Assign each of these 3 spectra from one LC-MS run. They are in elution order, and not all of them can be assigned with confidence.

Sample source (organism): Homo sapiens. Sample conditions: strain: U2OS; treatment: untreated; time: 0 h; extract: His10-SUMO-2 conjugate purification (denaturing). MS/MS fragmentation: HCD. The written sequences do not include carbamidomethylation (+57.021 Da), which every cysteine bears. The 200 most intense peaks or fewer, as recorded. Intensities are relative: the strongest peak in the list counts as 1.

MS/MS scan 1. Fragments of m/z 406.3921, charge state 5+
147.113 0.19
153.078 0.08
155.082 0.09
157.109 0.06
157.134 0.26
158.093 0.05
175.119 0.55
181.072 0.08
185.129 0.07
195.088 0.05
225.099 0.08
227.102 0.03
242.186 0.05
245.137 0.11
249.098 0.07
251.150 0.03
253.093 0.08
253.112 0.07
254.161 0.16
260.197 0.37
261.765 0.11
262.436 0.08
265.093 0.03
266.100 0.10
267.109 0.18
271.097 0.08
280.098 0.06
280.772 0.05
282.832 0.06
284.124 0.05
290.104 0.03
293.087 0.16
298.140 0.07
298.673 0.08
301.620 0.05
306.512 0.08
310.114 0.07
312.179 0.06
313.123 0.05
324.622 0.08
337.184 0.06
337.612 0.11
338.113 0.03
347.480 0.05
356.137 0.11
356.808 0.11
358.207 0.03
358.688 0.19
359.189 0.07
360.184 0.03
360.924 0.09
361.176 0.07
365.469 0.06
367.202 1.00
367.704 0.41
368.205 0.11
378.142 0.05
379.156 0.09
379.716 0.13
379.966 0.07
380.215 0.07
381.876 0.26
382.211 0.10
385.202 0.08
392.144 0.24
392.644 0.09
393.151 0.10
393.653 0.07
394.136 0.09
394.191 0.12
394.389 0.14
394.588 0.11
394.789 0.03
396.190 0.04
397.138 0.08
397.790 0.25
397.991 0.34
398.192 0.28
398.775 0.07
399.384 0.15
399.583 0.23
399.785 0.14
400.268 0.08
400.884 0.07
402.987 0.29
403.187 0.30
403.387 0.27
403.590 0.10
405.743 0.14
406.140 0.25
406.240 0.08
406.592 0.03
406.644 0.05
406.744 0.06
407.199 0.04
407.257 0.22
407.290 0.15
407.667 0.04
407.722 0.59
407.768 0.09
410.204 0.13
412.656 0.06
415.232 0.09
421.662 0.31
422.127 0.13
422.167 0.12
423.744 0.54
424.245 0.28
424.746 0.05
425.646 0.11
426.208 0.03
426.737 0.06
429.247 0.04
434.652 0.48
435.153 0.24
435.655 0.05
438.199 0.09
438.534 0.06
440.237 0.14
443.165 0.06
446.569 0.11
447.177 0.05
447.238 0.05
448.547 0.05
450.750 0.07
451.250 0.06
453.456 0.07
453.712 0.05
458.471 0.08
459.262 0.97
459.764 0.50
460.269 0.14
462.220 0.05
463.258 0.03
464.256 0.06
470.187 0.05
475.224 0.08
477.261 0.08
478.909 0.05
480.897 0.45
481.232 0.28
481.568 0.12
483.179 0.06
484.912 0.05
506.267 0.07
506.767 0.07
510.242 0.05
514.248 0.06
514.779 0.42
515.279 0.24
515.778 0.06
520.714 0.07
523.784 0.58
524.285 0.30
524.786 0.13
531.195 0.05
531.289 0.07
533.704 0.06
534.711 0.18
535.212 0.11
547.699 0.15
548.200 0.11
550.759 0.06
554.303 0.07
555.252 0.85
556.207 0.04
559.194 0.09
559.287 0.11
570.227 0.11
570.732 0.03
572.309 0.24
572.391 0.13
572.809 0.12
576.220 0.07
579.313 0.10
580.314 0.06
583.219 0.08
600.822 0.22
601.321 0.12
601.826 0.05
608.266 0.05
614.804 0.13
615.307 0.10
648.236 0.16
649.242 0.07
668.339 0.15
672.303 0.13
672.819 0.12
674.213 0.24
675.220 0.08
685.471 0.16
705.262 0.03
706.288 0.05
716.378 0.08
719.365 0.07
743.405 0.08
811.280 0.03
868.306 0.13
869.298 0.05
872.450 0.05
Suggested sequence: [Carbamyl]-HEEHDHGPEALHRQHR (prob. 99%)
Molecular formula: C83H122N34O27 | Precursor mass error: +1.1 ppm | Explained intensity: 39% | Protein: Zinc transporter ZIP10 (SLC39A10, Q9ULF5) | Species: Homo sapiens | Order taken from the database: E3-H4
Annotated peaks: a(1)+ = 153.08 | y(1)-H2O+ = 157.11 | y(1)-NH3+ = 158.09 | y(1)+ = 175.12 | b(1)+ = 181.07 | y(5)+++ = 245.14 | y(6)+++ = 282.83 | internal GPE = 284.12 | internal PEA = 298.14 | y(4)++ = 298.67 | y(7)+++ = 306.51 | b(2)+ = 310.11 | y(2)+ = 312.18 | y(5)-NH3++ = 358.69 | y(5)-NH3++ isotope = 359.19 | y(5)++ = 367.20 | y(5)++ isotope = 367.70 | y(5)++ 2nd isotope = 368.21 | y(9)+++ = 381.88 | y(9)+++ isotope = 382.21 | y(10)+++ = 400.88 | prec-NH3^5 = 402.99 | prec-NH3^5 isotope = 403.19 | prec-NH3^5 2nd isotope = 403.39 | prec-NH3^5 3rd isotope = 403.59 | y(6)-NH3++ = 415.23 | y(6)++ = 423.74 | y(6)++ isotope = 424.25 | y(6)++ 2nd isotope = 424.75 | y(3)+ = 440.24 | b(7)++ = 443.17 | y(11)+++ = 446.57 | internal HDHG = 447.18 | y(7)-NH3++ = 450.75 | y(7)-NH3++ isotope = 451.25 | y(7)++ = 459.26 | y(7)++ isotope = 459.76 | y(7)++ 2nd isotope = 460.27 | y(12)+++ = 484.91 | y(8)-H2O++ = 514.78 | y(8)-H2O++ isotope = 515.28 | y(8)-H2O++ 2nd isotope = 515.78 | y(8)++ = 523.78 | y(8)++ isotope = 524.29 | y(8)++ 2nd isotope = 524.79 | internal HRQH = 559.29 | y(9)++ = 572.31 | y(9)++ isotope = 572.81 | b(4)+ = 576.22 | y(4)-NH3+ = 579.31 | y(4)-NH3+ isotope = 580.31 | y(10)++ = 600.82 | y(10)++ isotope = 601.32 | y(10)++ 2nd isotope = 601.83

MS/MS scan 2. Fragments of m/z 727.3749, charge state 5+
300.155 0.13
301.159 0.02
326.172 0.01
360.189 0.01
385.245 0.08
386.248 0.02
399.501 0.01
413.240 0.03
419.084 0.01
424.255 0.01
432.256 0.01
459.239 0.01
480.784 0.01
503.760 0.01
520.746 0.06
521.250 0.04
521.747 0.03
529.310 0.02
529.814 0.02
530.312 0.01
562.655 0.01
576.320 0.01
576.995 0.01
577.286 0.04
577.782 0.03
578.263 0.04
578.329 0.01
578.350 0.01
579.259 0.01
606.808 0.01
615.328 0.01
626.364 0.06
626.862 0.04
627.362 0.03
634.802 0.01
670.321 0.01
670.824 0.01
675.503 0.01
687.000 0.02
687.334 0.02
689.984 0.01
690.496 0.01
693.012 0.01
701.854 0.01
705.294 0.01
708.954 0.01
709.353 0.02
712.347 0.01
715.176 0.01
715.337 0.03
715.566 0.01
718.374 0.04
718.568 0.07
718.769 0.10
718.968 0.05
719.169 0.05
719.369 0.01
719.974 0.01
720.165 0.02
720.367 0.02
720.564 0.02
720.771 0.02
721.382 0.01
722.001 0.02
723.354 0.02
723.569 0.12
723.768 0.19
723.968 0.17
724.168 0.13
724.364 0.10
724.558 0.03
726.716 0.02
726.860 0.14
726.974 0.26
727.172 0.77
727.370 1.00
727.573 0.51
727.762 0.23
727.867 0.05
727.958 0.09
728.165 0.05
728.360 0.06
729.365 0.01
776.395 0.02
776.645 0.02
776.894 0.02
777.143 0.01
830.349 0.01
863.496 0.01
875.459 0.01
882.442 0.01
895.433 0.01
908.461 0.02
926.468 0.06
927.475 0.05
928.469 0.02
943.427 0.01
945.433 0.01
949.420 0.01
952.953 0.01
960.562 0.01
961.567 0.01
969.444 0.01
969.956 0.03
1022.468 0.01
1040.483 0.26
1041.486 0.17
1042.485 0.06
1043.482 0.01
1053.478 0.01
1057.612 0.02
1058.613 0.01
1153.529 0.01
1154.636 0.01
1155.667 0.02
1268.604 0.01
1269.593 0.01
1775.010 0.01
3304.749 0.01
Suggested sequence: [Carbamyl]-VMYIHRQSAYLLGRHRRIADIPIDHPSCSK (prob. 60%)
Annotated peaks: internal IAD = 300.16 | internal IAD isotope = 301.16 | internal DIP = 326.17 | internal IADI = 413.24 | y(9)++ = 520.75 | y(9)++ isotope = 521.25 | y(9)++ 2nd isotope = 521.75 | y(10)++ = 577.29 | y(5)+ = 578.26 | y(11)++ = 634.80 | y(12)++ = 670.32 | y(12)++ isotope = 670.82 | prec-NH3^5 = 723.97 | prec-NH3^5 isotope = 724.17 | prec-NH3^5 2nd isotope = 724.36 | y(7)+ = 830.35 | b(15)-NH3++ = 926.47 | y(8)+ = 943.43 | y(9)-H2O+ = 1022.47 | y(9)+ = 1040.48 | y(9)+ isotope = 1041.49 | y(9)+ 2nd isotope = 1042.49 | y(9)+ 3rd isotope = 1043.48 | y(11)+ = 1268.60

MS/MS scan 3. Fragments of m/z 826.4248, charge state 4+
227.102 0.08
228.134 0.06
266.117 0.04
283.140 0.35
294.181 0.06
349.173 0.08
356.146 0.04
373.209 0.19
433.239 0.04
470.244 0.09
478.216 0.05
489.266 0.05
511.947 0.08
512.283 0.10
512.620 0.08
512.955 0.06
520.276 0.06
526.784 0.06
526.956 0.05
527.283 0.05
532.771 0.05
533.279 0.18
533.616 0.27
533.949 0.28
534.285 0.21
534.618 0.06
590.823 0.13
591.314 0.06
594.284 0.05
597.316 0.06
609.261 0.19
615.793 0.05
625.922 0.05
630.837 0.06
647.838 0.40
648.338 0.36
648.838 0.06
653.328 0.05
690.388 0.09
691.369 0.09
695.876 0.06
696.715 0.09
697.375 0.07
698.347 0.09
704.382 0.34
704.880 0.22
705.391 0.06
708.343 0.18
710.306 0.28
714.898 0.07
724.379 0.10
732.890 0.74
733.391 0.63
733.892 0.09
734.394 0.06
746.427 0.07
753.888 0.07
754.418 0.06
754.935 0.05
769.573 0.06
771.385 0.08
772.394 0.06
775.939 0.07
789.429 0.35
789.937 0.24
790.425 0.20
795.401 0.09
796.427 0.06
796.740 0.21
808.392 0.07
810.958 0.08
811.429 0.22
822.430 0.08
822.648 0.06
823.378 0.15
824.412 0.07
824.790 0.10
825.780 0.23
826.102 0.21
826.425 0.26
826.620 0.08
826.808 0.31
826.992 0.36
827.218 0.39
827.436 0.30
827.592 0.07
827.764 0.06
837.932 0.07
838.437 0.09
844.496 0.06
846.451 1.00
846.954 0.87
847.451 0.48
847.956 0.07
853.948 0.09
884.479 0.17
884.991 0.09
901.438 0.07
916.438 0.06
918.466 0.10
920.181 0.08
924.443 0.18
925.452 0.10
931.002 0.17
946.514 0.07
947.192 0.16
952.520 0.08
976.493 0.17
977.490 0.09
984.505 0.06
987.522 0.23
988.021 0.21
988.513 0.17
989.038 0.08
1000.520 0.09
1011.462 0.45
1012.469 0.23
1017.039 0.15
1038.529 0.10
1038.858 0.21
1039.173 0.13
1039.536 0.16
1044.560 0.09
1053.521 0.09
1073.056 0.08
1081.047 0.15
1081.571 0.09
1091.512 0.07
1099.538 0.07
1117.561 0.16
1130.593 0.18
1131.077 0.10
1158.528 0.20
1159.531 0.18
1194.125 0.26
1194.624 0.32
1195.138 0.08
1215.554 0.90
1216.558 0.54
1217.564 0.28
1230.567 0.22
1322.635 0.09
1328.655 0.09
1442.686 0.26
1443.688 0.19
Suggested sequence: RFQEHLQLQNLGINPANIGFSTLTMESDK picked at isotope +1 (prob. 90%)
Molecular formula: C144H229N41O46S | Explained intensity: 51% | Protein: Clathrin heavy chain 1 (CLTC, Q00610) | Species: Homo sapiens | Order taken from the database: R1-H5, P15-A16, S27-K29
Annotated peaks: internal NL = 228.13 | internal NPA = 283.14 | y(3)+ = 349.17 | b(7)++ = 470.24 | y(4)+ = 478.22 | b(8)++ = 526.78 | b(8)++ isotope = 527.28 | b(9)++ = 590.82 | y(5)+ = 609.26 | b(10)++ = 647.84 | b(10)++ isotope = 648.34 | b(10)++ 2nd isotope = 648.84 | b(11)-NH3++ = 695.88 | b(5)+ = 698.35 | b(11)++ = 704.38 | b(11)++ isotope = 704.88 | y(6)+ = 710.31 | b(12)-NH3++ = 724.38 | b(12)++ = 732.89 | b(12)++ isotope = 733.39 | b(12)++ 2nd isotope = 733.89 | b(12)++ 3rd isotope = 734.39 | b(13)++ = 789.43 | b(13)++ isotope = 789.94 | b(6)+ = 811.43 | y(7)+ = 823.38 | b(14)-NH3++ = 837.93 | b(14)-NH3++ isotope = 838.44 | b(14)++ = 846.45 | b(14)++ isotope = 846.95 | b(14)++ 2nd isotope = 847.45 | b(14)++ 3rd isotope = 847.96 | y(8)+ = 924.44 | y(8)+ isotope = 925.45 | b(17)++ = 987.52 | b(17)++ isotope = 988.02 | y(9)+ = 1011.46 | y(9)+ isotope = 1012.47 | y(10)+ = 1158.53 | y(10)+ isotope = 1159.53 | y(11)+ = 1215.55 | y(11)+ isotope = 1216.56 | y(11)+ 2nd isotope = 1217.56 | y(12)+ = 1328.66 | y(13)+ = 1442.69 | y(13)+ isotope = 1443.69